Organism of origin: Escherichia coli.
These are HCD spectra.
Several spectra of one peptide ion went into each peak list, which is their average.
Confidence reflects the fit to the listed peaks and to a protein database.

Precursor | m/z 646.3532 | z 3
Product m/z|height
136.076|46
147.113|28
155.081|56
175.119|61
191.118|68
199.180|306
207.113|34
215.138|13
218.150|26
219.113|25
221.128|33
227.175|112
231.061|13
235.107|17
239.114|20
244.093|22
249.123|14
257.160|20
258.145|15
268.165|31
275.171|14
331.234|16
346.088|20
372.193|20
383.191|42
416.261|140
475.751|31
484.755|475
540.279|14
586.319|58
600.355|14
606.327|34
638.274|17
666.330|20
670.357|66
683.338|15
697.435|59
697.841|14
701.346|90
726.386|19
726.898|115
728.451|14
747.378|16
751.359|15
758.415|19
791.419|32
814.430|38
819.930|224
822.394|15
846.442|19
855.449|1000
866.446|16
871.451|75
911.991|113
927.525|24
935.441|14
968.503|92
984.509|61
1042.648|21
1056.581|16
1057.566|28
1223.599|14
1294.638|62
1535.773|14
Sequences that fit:
1. IIAGEIQ(deam)ARPEQVDAAVR	90%
Mods: deamidation on Q7 | Calculated monoisotopic mass: 1936.0378 Da | Explained intensity: 18% | Bond coverage: 6 of 17 | Taxon: Escherichia coli | Residues whose order the peaks leave open: A3-Q7, A8-R9, P10-E11, Q12-D14, A15-V17
Interpreted peaks: 175.119 is y1 | 199.180 is a2 | 227.175 is b2 | 257.160 is y2-17 | 416.261 is y4 | 606.327 is y11^2+ | 758.415 is y7 | 984.509 is y9